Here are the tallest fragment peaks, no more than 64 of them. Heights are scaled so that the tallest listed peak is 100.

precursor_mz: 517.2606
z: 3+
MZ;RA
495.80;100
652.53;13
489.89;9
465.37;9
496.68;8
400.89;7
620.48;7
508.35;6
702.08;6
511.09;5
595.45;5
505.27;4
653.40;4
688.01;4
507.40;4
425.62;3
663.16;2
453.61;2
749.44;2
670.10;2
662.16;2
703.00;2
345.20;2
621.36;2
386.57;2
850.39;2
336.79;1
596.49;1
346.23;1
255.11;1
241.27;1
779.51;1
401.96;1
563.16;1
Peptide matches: {"(-17.03)-QLREYQELM(+15.99)NVK": 0.99}
Modified residues: cyclisation to pyroglutamate on the N-terminus and oxidation on M9; Theoretical neutral mass: 1548.7606 Da; Bond coverage: 4 of 11; Protein's organism: Homo sapiens; Order taken from the database: Q1-Q6, M9-N10, V11-K12
Fragment matches: 465.37 (b7^2+), 507.40 (y4), 620.48 (y5), 621.36 (y5 isotope), 652.53 (b10^2+), 749.44 (y6)

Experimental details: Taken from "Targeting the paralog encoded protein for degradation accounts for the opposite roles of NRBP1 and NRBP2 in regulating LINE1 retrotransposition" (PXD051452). Sample organism: Homo sapiens. Recorded for this sample: strain: MCF-7; material: cells; extract: immunoprecipitate, in-gel trypsin digest. Protease: trypsin. Low-resolution MS/MS; allow 0.5 m/z on fragment masses.